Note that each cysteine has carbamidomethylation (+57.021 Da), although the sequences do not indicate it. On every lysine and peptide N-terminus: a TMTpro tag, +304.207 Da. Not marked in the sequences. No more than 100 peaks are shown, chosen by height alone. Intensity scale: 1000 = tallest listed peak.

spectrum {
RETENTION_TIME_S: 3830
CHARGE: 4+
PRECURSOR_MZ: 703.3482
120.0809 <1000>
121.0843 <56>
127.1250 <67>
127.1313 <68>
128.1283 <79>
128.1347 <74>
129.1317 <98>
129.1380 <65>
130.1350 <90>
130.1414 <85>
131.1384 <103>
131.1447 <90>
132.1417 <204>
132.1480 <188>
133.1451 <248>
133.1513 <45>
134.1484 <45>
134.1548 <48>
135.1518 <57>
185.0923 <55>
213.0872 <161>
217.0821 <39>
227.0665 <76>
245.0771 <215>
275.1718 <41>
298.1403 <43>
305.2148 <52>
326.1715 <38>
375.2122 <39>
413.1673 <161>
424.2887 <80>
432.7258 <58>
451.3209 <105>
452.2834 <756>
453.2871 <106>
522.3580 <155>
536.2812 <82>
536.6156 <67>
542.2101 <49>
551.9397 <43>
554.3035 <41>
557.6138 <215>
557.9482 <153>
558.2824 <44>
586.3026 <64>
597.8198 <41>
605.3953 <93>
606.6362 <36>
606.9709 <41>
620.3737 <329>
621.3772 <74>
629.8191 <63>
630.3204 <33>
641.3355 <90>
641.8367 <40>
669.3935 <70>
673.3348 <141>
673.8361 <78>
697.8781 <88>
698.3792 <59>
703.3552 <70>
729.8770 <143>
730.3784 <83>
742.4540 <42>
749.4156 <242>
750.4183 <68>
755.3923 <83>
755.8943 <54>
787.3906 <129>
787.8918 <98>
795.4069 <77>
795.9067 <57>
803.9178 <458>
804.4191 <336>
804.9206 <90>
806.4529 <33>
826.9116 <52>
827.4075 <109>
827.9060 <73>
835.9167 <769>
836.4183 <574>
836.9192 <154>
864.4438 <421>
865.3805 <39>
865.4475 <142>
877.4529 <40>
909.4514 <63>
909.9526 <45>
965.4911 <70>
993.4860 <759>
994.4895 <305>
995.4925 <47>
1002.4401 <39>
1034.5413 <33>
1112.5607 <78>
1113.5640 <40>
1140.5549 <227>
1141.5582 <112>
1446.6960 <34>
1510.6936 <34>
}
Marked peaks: 120.0809 (F immonium); 121.0843 (F immonium M+1); 127.1250 (reporter); 127.1313 (reporter); 128.1283 (reporter); 128.1347 (reporter); 129.1317 (reporter); 129.1380 (reporter); 130.1350 (reporter); 130.1414 (reporter); 131.1384 (reporter); 131.1447 (reporter); 132.1417 (reporter); 132.1480 (reporter); 133.1451 (reporter); 133.1513 (reporter); 134.1484 (reporter); 134.1548 (reporter); 135.1518 (reporter); 185.0923 (int. PD-CO); 213.0872 (int. PD); 217.0821 (int. ED-CO); 227.0665 (int. ED-H2O); 245.0771 (int. ED); 298.1403 (int. PAE); 305.2148 (intact tag); 326.1715 (int. PDL); 413.1673 (int. PAED); 424.2887 (a1); 451.3209 (y1); 452.2834 (b1); 453.2871 (b1 M+1); 522.3580 (y2); 542.2101 (int. PAEDE); 554.3035 (y7-CH4SO^2+); 557.6138 (y12^3+); 557.9482 (y12^3+ M+1); 558.2824 (y12^3+ M+2); 586.3026 (y7^2+); 597.8198 (y8-CH4SO^2+); 605.3953 (y3-CH4SO); 606.6362 (y13^3+); 606.9709 (y13^3+ M+1); 620.3737 (b3); 621.3772 (b3 M+1); 629.8191 (y8^2+); 630.3204 (y8^2+ M+1); 641.3355 (y9-CH4SO^2+); 641.8367 (y9-CH4SO^2+ M+1); 669.3935 (y3); 673.3348 (y9^2+); 673.8361 (y9^2+ M+1); 697.8781 (y10-CH4SO^2+); 698.3792 (y10-CH4SO^2+ M+1); 729.8770 (y10^2+); 730.3784 (y10^2+ M+1); 742.4540 (y4-CH4SO); 749.4156 (b4); 750.4183 (b4 M+1); 755.3923 (y11-CH4SO^2+); 755.8943 (y11-CH4SO^2+ M+1); 787.3906 (y11^2+); 787.8918 (y11^2+ M+1); 803.9178 (y12-CH4SO^2+); 804.4191 (y12-CH4SO^2+ M+1); 804.9206 (y12-CH4SO^2+ M+2); 806.4529 (y4); 826.9116 (y12-H2O^2+); 827.4075 (y12-NH3^2+); 827.9060 (y12-NH3^2+ M+1); 835.9167 (y12^2+); 836.4183 (y12^2+ M+1); 836.9192 (y12^2+ M+2); 864.4438 (b5); 865.4475 (b5 M+1); 877.4529 (y13-CH4SO^2+); 909.4514 (y13^2+); 909.9526 (y13^2+ M+1); 965.4911 (a6); 993.4860 (b6); 994.4895 (b6 M+1); 995.4925 (b6 M+2); 1034.5413 (y6); 1112.5607 (a7); 1113.5640 (a7 M+1); 1140.5549 (b7); 1141.5582 (b7 M+1)
Candidate sequences:
- FPAEDEFPDLSSHNNHM[Oxidation]AK [0.99]
Molecular formula: C111[13C]14H186N28[15N]4O39S
Matched intensity: 95%
Stretches of unproven order: P2-A3

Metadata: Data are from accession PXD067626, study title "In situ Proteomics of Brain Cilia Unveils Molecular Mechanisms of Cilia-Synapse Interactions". Sample source (organism): Mus musculus. Sample conditions: extract: streptavidin-enriched biotinylated proteins; fraction: fraction 5. The protease used was trypsin. Ion dissociation was performed by HCD.